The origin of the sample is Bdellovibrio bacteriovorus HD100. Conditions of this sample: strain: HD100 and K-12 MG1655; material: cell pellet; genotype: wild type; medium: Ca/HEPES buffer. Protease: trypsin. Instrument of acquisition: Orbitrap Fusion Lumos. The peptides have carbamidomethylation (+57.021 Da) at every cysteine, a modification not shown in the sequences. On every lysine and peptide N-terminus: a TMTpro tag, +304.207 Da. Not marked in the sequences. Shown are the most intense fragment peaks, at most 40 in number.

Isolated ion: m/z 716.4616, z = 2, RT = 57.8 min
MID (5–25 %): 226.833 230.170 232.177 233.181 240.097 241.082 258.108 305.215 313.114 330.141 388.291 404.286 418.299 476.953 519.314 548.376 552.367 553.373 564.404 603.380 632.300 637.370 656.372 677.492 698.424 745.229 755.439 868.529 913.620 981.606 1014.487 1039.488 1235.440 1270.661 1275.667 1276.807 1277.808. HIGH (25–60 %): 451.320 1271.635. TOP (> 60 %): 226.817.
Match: VDHVILK [high, 99%]
Mods: only the fixed ones | Elemental formula: C54[13C]14H116N12[15N]4O16 | Theoretical neutral mass: 1430.9106 Da | Mass error: -1.4 ppm | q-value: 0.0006 | Species: Bdellovibrio bacteriovorus
Peak assignments: whole tag = 305.215; b1 = 404.286; y1 = 451.320; b2 = 519.314; y2 = 564.404; b3 = 656.372; y3 = 677.492; b4 = 755.439; b5 = 868.529; y5 = 913.620; b6 = 981.606